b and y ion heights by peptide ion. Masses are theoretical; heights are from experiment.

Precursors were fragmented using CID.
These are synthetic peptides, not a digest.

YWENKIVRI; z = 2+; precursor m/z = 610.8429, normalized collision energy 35
288.203,0.200 = y2|350.150,0.490 = b2|
371.750,0.050 = y6(2+)|387.271,0.340 = y3|
436.272,0.070 = y7(2+)|467.245,0.030 = b7(2+)|
479.193,0.160 = b3|500.355,0.560 = y4|
529.311,0.550 = y8(2+)|545.296,0.540 = b8(2+)|
593.235,0.300 = b4|628.450,0.200 = y5|
721.330,0.060 = b5|742.493,0.670 = y6|
834.414,0.120 = b6|871.536,1.000 = y7|
933.483,0.110 = b7|1057.615,0.030 = y8

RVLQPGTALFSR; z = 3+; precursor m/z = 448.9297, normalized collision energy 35
249.163,0.500 = b4(2+)|262.151,0.100 = y2|
326.200,0.200 = b6(2+)|369.261,0.500 = b3|
376.724,0.300 = b7(2+)|409.219,0.700 = y3|
412.243,0.200 = b8(2+)|424.735,0.200 = y8(2+)|
468.785,0.800 = b9(2+)|497.319,1.000 = b4|
522.303,0.600 = y4|585.835,0.100 = b11(2+)|
593.341,0.100 = y5

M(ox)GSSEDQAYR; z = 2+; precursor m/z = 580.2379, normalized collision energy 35
175.119,0.089 = y1|205.064,0.232 = b2|
292.096,0.107 = b3|338.182,0.286 = y2|
379.128,0.036 = b4|391.177,0.054 = y6(2+)|
409.219,1.000 = y3|478.209,0.054 = y8(2+)|
506.720,0.107 = y9(2+)|508.171,0.179 = b5|
537.278,0.303 = y4|623.198,0.125 = b6|
652.305,0.411 = y5|751.256,0.125 = b7|
781.348,0.286 = y6|822.293,0.089 = b8|
868.380,0.714 = y7|955.412,0.268 = y8|
985.357,0.125 = b9|1012.433,0.161 = y9

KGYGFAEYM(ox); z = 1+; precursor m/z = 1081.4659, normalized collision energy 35
329.117,0.030 = y2|349.187,0.020 = b3|
406.208,0.010 = b4|458.159,0.020 = y3|
529.196,0.040 = y4|553.277,0.130 = b5|
624.314,0.220 = b6|676.265,0.030 = y5|
733.286,0.070 = y6|753.357,0.620 = b7|
896.349,0.080 = y7|916.420,1.000 = b8|
953.371,0.370 = y8

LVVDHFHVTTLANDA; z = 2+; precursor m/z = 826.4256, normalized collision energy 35
319.125,0.020 = y3|390.162,0.060 = y4|
427.255,0.020 = b4|474.259,0.020 = b8(2+)|
503.246,0.060 = y5|524.782,0.020 = b9(2+)|
544.772,0.010 = y10(2+)|564.314,0.030 = b5|
575.306,0.070 = b10(2+)|604.294,0.060 = y6|
613.302,0.040 = y11(2+)|631.848,0.130 = b11(2+)|
667.367,0.320 = b12(2+)|670.815,0.040 = y12(2+)|
705.341,0.140 = y7|711.382,0.130 = b6|
720.349,0.090 = y13(2+)|724.388,0.480 = b13(2+)|
769.884,0.140 = y14(2+)|781.902,1.000 = b14(2+)|
804.410,0.310 = y8|848.441,0.070 = b7|
941.469,0.030 = y9|947.510,0.300 = b8|
1048.557,0.100 = b9|1088.537,0.040 = y10|
1149.605,0.040 = b10|1225.596,0.030 = y11|
1262.689,0.150 = b11|1333.726,0.120 = b12|
1340.623,0.020 = y12|1439.691,0.020 = y13

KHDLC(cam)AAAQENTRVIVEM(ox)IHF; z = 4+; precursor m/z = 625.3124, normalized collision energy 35
218.772,0.010 = b5(3+)|266.161,0.030 = b2|
282.136,0.010 = y4(2+)|303.145,0.070 = y2|
327.655,0.080 = b5(2+)|346.657,0.020 = y5(2+)|
363.174,0.200 = b6(2+)|375.510,0.020 = b10(3+)|
381.188,0.060 = b3|387.215,0.010 = y9(3+)|
396.191,0.070 = y6(2+)|398.692,0.310 = b7(2+)|
413.524,0.030 = b11(3+)|416.229,0.040 = y3|
420.897,0.060 = y10(3+)|434.211,0.510 = b8(2+)|
447.207,0.010 = b12(3+)|452.733,0.050 = y7(2+)|
458.911,0.020 = y11(3+)|494.272,0.070 = b4|
498.240,0.300 = b9(2+)|499.241,0.360 = b13(3+)|
502.268,0.060 = y8(2+)|532.263,0.130 = b14(3+)|
544.612,0.120 = y13(3+)|562.761,0.230 = b10(2+)|
563.265,0.300 = y4|568.291,0.200 = y14(3+)|
569.958,0.200 = b15(3+)|580.318,0.100 = y9(2+)|
591.970,0.060 = y15(3+)|602.981,0.120 = b16(3+)|
615.649,0.040 = y16(3+)|630.842,0.030 = y10(2+)|
645.995,0.050 = b17(3+)|654.303,0.130 = b5|
668.992,0.080 = y17(3+)|670.307,0.060 = b12(2+)|
687.864,0.530 = y11(2+)|692.307,0.200 = y5|
695.007,0.080 = b18(3+)|706.687,0.060 = y18(3+)|
725.340,0.170 = b6|732.702,0.140 = b19(3+)|
745.030,0.070 = y19(3+)|748.357,0.160 = b13(2+)|
752.385,0.950 = y12(2+)|778.388,0.170 = b20(3+)|
790.716,0.310 = y20(3+)|791.376,0.550 = y6|
796.377,0.230 = b7|797.891,0.400 = b14(2+)|
816.414,1.000 = y13(2+)|851.933,0.990 = y14(2+)|
854.433,0.610 = b15(2+)|867.414,0.150 = b8|
887.451,0.320 = y15(2+)|903.968,0.050 = b16(2+)|
904.460,0.100 = y7|922.970,0.160 = y16(2+)|
968.489,0.030 = b17(2+)|995.473,0.040 = b9|
1003.528,0.030 = y8|1042.007,0.020 = b18(2+)

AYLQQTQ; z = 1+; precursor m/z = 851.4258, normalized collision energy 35
248.124,0.010 = y2|348.192,0.080 = b3|
376.183,0.170 = y3|476.250,0.190 = b4|
504.241,0.220 = y4|604.309,0.670 = b5|
617.325,0.370 = y5|705.357,1.000 = b6

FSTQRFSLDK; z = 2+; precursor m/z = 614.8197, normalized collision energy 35
235.108,0.040 = b2|262.140,0.230 = y2|
336.155,0.010 = b3|375.224,0.110 = y3|
427.711,0.010 = b7(2+)|447.246,0.030 = y7(2+)|
462.256,0.150 = y4|464.214,0.020 = b4|
497.769,0.310 = y8(2+)|541.767,0.320 = b9(2+)|
609.324,0.080 = y5|620.315,0.070 = b5|
765.425,0.100 = y6|767.383,0.140 = b6|
854.416,0.200 = b7|893.484,0.060 = y7|
967.500,0.560 = b8|994.532,0.100 = y8|
1081.564,0.050 = y9|1082.526,1.000 = b9

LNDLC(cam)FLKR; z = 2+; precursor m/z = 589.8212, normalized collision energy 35
175.119,0.080 = y1|228.134,0.120 = b2|
303.214,0.160 = y2|343.161,0.520 = b3|
362.202,0.070 = y5(2+)|416.298,0.170 = y3|
418.744,0.520 = y6(2+)|456.245,0.070 = b4|
476.258,0.600 = y7(2+)|502.765,0.010 = b8(2+)|
533.279,0.970 = y8(2+)|563.366,0.520 = y4|
616.276,0.040 = b5|723.397,1.000 = y5|
763.344,0.060 = b6|836.481,0.560 = y6|
876.428,0.050 = b7|951.508,0.560 = y7|
1004.523,0.040 = b8|1065.551,0.070 = y8

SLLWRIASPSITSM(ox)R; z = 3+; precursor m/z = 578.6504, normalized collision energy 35
201.123,0.090 = b2|312.163,0.020 = y5(2+)|
314.207,0.050 = b3|322.154,0.010 = y2|
328.698,0.010 = b5(2+)|385.240,0.030 = b6(2+)|
404.205,0.640 = y7(2+)|409.186,0.120 = y3|
420.758,0.350 = b7(2+)|447.721,0.590 = y8(2+)|
464.274,0.130 = b8(2+)|483.240,0.030 = y9(2+)|
500.287,0.060 = b4|510.234,0.320 = y4|
512.801,0.090 = b9(2+)|539.782,0.020 = y10(2+)|
556.317,0.160 = b10(2+)|612.859,0.080 = b11(2+)|
617.832,0.120 = y11(2+)|623.318,0.090 = y5|
656.388,0.050 = b5|663.382,0.080 = b12(2+)|
706.898,0.030 = b13(2+)|710.350,0.370 = y6|
767.414,1.000 = y13(2+)|769.472,0.050 = b6|
780.416,0.030 = b14(2+)|807.403,0.240 = y7|
840.509,0.400 = b7|894.435,0.290 = y8|
927.541,0.300 = b8|1111.626,0.020 = b10